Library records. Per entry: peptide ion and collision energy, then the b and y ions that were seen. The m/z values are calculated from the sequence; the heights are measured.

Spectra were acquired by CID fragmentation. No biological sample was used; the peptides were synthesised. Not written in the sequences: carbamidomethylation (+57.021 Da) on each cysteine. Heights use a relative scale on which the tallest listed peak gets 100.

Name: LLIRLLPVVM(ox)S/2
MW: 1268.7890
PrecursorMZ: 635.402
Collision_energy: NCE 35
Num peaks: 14
253.085 7 y2
352.154 7 y3
496.361 2 b4
509.363 4 b9++
548.275 91 y5
578.860 5 y10++
582.880 38 b10++
609.445 4 b5
661.359 3 y6
722.529 100 b6
819.581 1 b7
918.650 16 b8
1017.718 25 b9
1043.628 1 y9

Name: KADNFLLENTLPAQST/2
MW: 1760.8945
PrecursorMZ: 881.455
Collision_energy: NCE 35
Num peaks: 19
335.156 2 y3
503.246 72 y5
576.278 2 b5
616.330 7 y6
689.362 8 b6
714.380 1 b13++
717.378 2 y7
778.409 13 b14++
802.446 14 b7
821.925 14 b15++
831.421 6 y8
931.488 13 b8
960.463 7 y9
1045.531 4 b9
1073.547 6 y10
1146.579 8 b10
1186.631 2 y11
1259.663 100 b11
1427.753 4 b13

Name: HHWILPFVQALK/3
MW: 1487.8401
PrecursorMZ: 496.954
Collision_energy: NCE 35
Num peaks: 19
275.125 3 b2
287.648 9 b4++
331.234 3 y3
344.190 40 b5++
392.716 6 b6++
401.745 100 y7++
458.287 18 y8++
459.293 4 y4
461.204 4 b3
466.250 3 b7++
515.785 3 b8++
558.361 4 y5
574.288 31 b4
615.333 2 b10++
671.875 2 b11++
687.373 33 b5
705.429 5 y6
802.482 52 y7
915.566 2 y8

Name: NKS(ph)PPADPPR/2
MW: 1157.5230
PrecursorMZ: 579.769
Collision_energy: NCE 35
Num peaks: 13
175.119 3 y1
243.145 5 b2
272.172 1 y2
369.224 100 y3
375.201 1 y7++
410.144 6 b3
484.251 2 y4
522.747 7 y9++
555.289 2 y5
675.286 3 b6
749.394 28 y7
790.313 68 b7
916.392 4 y8

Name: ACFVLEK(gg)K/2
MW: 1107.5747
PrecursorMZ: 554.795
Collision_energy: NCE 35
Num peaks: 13
232.075 35 b2
379.143 40 b3
389.251 33 y2
439.261 4 y6++
478.212 25 b4
518.293 49 y3
519.276 32 y7++
591.296 16 b5
631.377 85 y4
720.339 11 b6
730.446 59 y5
877.514 100 y6
962.476 9 b7

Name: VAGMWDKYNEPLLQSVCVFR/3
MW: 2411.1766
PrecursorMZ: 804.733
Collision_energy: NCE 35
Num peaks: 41
322.187 17 y2
359.175 3 b4
421.256 11 y3
448.226 5 y7++
504.768 10 y8++
533.245 2 b9++
545.254 6 b5
561.310 2 y9++
581.286 81 y4
597.766 13 b10++
609.837 77 y10++
646.292 19 b11++
660.281 8 b6
674.358 9 y11++
680.355 52 y5
702.834 52 b12++
731.380 7 y12++
759.376 99 b13++
767.387 96 y6
788.376 8 b7
812.911 2 y13++
823.406 38 b14++
866.922 47 b15++
895.445 100 y7
916.456 31 b16++
934.472 6 y15++
951.439 9 b8
996.471 19 b17++
1008.530 30 y8
1027.512 28 y16++
1046.005 41 b18++
1065.482 10 b9
1093.032 3 y17++
1119.540 33 b19++
1121.614 23 y9
1157.061 2 y19++
1194.525 47 b10
1218.666 12 y10
1347.709 2 y11
1404.662 12 b12
1517.746 6 b13

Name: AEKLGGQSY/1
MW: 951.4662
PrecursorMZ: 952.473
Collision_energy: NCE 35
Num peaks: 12
329.182 6 b3
397.172 2 y3
442.266 42 b4
454.193 2 y4
499.287 16 b5
511.215 5 y5
556.309 16 b6
624.299 37 y6
684.367 77 b7
752.394 100 y7
771.400 62 b8
881.436 6 y8

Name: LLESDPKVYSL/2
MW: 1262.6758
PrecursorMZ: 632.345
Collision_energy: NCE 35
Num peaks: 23
219.134 21 y2
227.175 31 b2
356.218 14 b3
382.197 12 y3
411.224 2 y7++
443.250 9 b4
481.266 3 y4
519.261 11 y9++
523.282 3 b9++
558.277 92 b5
566.798 34 b10++
575.803 17 y10++
609.361 10 y5
655.330 2 b6
706.413 100 y6
783.425 6 b7
821.440 17 y7
882.493 25 b8
908.472 44 y8
1037.515 77 y9
1045.556 52 b9
1132.589 19 b10
1150.599 3 y10

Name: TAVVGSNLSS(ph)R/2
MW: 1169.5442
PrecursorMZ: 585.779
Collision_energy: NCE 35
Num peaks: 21
173.092 7 b2
175.119 2 y1
272.160 49 b3
371.229 30 b4
372.158 5 y6++
400.669 5 y7++
428.250 9 b5
429.149 18 y3
450.203 26 y8++
499.737 73 y9++
515.282 6 b6
535.255 3 y10++
542.233 14 y4
629.325 5 b7
656.276 10 y5
742.409 8 b8
743.308 25 y6
800.330 100 y7
899.398 65 y8
996.440 1 b10
998.467 10 y9

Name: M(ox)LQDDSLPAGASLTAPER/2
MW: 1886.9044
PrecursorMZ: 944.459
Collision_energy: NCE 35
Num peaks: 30
389.185 2 b3
401.214 13 y3
472.251 8 y4
504.212 2 b4
573.299 8 y5
619.239 6 b5
686.383 6 y6
706.271 4 b6
773.415 15 y7
814.400 3 y16++
819.355 26 b7
844.452 4 y8
870.942 2 y17++
901.474 13 y9
916.408 5 b8
972.511 2 y10
987.445 4 b9
1044.467 2 b10
1069.564 100 y11
1115.504 8 b11
1182.648 7 y12
1202.536 3 b12
1269.680 7 y13
1315.620 5 b13
1384.707 2 y14
1416.667 7 b14
1487.705 15 b15
1499.734 3 y15
1627.792 1 y16
1713.800 1 b17